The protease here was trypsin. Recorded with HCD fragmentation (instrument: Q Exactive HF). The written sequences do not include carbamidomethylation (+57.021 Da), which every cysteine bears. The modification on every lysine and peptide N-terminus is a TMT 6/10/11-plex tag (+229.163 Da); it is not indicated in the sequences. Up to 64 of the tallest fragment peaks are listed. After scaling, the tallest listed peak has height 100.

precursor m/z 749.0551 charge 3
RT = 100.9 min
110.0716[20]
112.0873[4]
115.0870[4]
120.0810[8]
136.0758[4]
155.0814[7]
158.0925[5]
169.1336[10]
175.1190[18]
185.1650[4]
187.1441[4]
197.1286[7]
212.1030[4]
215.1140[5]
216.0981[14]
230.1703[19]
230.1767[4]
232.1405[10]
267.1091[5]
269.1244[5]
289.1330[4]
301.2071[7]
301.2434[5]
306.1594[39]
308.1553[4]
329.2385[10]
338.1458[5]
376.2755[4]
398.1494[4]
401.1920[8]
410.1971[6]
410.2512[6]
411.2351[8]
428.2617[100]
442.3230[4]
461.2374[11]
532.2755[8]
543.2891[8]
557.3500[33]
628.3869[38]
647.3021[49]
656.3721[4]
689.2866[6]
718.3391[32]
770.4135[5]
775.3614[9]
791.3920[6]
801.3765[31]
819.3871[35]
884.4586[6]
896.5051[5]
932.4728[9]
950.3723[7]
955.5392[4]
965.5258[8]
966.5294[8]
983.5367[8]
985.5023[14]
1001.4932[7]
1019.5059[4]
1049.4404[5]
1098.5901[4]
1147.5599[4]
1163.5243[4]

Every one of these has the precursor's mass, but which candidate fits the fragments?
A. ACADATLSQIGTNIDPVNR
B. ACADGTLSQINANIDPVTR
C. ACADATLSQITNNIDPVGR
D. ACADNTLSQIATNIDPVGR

ACADATLSQITNNIDPVGR, option C. Series b and y, matched ions: 12 for A, 5 for B, 18 for C and 10 for D.

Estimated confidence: very strong, 99%
Interpreted peaks: 112.0873 -> imm(R-NH3), 158.0925 -> y1-NH3, 169.1336 -> int PV-CO, 175.1190 -> y1, 197.1286 -> int PV, 215.1140 -> y2-NH3, 216.0981 -> int SQ, 230.1703 -> whole tag, 232.1405 -> y2, 301.2071 -> b1, 410.2512 -> y4-H2O, 411.2351 -> y4-NH3, 428.2617 -> y4, 461.2374 -> b2, 532.2755 -> b3, 543.2891 -> y5, 647.3021 -> b4, 656.3721 -> y6, 718.3391 -> b5, 770.4135 -> y7, 791.3920 -> a6, 801.3765 -> b6-H2O, 819.3871 -> b6, 884.4586 -> y8, 932.4728 -> b7, 985.5023 -> y9, 1001.4932 -> b8-H2O, 1019.5059 -> b8, 1098.5901 -> y10, 1147.5599 -> b9